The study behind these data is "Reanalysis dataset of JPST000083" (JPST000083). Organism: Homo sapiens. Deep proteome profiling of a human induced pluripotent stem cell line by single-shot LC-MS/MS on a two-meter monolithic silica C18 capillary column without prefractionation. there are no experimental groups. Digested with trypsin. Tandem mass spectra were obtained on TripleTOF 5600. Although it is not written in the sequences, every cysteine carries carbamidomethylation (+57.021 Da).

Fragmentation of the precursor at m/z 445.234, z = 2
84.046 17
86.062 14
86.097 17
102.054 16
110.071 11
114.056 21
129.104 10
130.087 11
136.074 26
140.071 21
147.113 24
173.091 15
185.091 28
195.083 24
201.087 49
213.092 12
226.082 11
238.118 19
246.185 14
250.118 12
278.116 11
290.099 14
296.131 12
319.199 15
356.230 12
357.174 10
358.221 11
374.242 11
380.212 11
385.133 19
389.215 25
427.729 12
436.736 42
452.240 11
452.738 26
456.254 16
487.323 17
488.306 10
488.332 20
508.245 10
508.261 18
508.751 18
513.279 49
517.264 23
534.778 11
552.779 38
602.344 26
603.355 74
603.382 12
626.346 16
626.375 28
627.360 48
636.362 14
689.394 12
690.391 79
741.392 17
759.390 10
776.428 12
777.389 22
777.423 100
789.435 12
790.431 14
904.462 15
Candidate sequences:
1. (ac)-ASSDIQVK (99%)
Chemical formula: C37H64N10O15; Theoretical neutral mass: 888.4553 Da; Bonds covered: 7 of 7; From protein: Stathmin (STMN1, P16949); Organism: Homo sapiens; Precursor neutral mass: 888.453 Da
Fragment matches: {"immonium Q-NH3": 84.046, "a(1)": 86.062, "immonium L/I": 86.097, "b(1)": 114.056, "y(1)-H2O": 129.104, "y(1)-NH3": 130.087, "y(1)": 147.113, "a(2)": 173.091, "b(2)": 201.087, "y(2)": 246.185, "y(3)-H2O": 356.230, "y(3)": 374.242, "b(4)-H2O": 385.133, "y(4)": 487.323, "y(5)": 602.344, "y(6)": 689.394, "y(7)-NH3": 759.390, "y(7)": 776.428}